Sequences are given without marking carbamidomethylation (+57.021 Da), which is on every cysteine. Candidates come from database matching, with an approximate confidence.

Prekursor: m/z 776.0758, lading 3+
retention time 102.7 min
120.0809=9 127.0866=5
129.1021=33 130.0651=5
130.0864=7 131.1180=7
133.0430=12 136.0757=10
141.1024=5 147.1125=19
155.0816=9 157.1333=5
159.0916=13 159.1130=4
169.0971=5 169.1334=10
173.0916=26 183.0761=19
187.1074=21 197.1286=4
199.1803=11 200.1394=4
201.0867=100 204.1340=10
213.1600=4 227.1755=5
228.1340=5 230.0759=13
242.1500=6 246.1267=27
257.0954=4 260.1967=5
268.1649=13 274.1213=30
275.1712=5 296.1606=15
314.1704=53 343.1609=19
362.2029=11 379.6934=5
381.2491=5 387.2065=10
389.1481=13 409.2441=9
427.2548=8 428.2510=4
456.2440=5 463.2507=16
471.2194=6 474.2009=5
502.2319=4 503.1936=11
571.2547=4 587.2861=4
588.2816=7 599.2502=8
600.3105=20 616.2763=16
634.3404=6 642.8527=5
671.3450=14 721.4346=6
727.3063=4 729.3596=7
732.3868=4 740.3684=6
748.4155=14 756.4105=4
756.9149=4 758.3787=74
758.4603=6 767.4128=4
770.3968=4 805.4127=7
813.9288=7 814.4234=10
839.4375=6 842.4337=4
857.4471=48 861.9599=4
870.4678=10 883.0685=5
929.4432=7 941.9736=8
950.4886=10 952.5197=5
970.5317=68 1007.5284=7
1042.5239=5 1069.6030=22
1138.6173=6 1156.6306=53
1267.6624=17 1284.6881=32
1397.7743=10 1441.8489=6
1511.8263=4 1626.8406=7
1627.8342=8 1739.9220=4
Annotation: 147.1125 -> y1+ +K | 204.1340 -> y2+ +G | 275.1712 -> y3+ +A | 362.2029 -> y4+ +S | 463.2507 -> y5+ +T | 600.3105 -> y6+ +H | 671.3450 -> y7+ +A | 758.3787 -> y8+ +S | 379.6934 -> y8++ | 857.4471 -> y9+ +V | 970.5317 -> y10+ +L | 1069.6030 -> y11+ +V | 1156.6306 -> y12+ +S | 1284.6881 -> y13+ +Q | 642.8527 -> y13++ | 1397.7743 -> y14+ +L | 1511.8263 -> y15+ +N | 756.4105 -> y15++ | 1626.8406 -> y16+ +D | 813.9288 -> y16++ | 1739.9220 -> y17+ +I | 870.4678 -> y17++ | 950.4886 -> y18++ +C | 201.0867 -> b2+ +EA | 314.1704 -> b3+ +I | 427.2548 -> b4+ +L | 587.2861 -> b5+ +C | 929.4432 -> b8+ +IDN | 1042.5239 -> b9+ +L | 129.1021 -> y1-H2O+ | 130.0864 -> y1-NH3+ | 187.1074 -> y2-NH3+ | 740.3684 -> y8-H2O+ | 839.4375 -> y9-H2O+ | 952.5197 -> y10-H2O+ | 1138.6173 -> y12-H2O+ | 1267.6624 -> y13-NH3+ | 634.3404 -> y13-NH3++ | 805.4127 -> y16-NH3++ | 861.9599 -> y17-NH3++ | 941.9736 -> y18-NH3++ | 183.0761 -> b2-H2O+ | 296.1606 -> b3-H2O+ | 409.2441 -> b4-H2O+ | 173.0916 -> a2+ | 770.3968 -> p-NH3+++ | 199.1803 -> internal IL-CO | 200.1394 -> internal NL-CO | 213.1600 -> internal VL | 227.1755 -> internal IL | 228.1340 -> internal NL | 230.0759 -> internal DN | 242.1500 -> internal LQ | 246.1267 -> internal LC-CO | 274.1213 -> internal LC | 343.1609 -> internal IDN | 387.2065 -> internal ILC | 389.1481 -> internal CID | 428.2510 -> internal LQSV | 456.2440 -> internal IDNL | 471.2194 -> internal DNLQ | 502.2319 -> internal LCID | 503.1936 -> internal CIDN | 133.0430 -> Imm-C(cam) | 756.9149 -> y15++ M+1 | 814.4234 -> y16++ M+1 | 1627.8342 -> y16+ M+1
Likeliest peptide: EAILCIDNLQSVLVSAHTSAGK
ID confidence: 0.99
PTMs: only the fixed ones; Calculated mass: 2325.1998 Da; Error: +2.5 ppm; Share of listed intensity explained: 82%; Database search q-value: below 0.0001; Protein: RNA helicase (LOC113502214, A0A7E5WGD4); Residues whose order the peaks leave open: E1-A2

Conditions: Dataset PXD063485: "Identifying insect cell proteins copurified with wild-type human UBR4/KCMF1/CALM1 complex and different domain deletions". Species: Trichoplusia ni. Recorded for this sample: strain: High Five cells; material: purified recombinant human UBR4/KCMF1/CALM1 complex with copurified insect proteins; extract: HisTrap affinity and size-exclusion purification. Digest: trypsin. The instrument in this experiment was Orbitrap Exploris 480; ions were fragmented by HCD.